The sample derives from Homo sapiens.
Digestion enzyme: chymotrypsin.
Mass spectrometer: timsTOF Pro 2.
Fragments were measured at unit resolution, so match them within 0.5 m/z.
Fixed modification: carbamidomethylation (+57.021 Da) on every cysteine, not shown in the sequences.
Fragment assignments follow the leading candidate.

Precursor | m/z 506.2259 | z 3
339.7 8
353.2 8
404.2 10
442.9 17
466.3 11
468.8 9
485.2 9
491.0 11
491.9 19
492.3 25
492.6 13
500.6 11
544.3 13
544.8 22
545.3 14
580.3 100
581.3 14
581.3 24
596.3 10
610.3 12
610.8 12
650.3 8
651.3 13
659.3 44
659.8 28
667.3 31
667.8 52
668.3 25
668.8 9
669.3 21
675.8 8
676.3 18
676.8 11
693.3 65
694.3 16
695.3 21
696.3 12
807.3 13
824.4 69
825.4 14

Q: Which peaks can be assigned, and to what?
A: 580.3 is y5+; 693.3 is y6+; 468.8 is y8++; 651.3 is y11++; 353.2 is b3+; 466.3 is b4+; 695.3 is b6+; 824.4 is b7+; 659.3 is b12-H2O++; 694.3 is y6+ isotope; 696.3 is b6+ isotope; 825.4 is b7+ isotope

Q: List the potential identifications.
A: SQHLDNEISHSSY
P(correct): 0.99
Alternatives: nothing close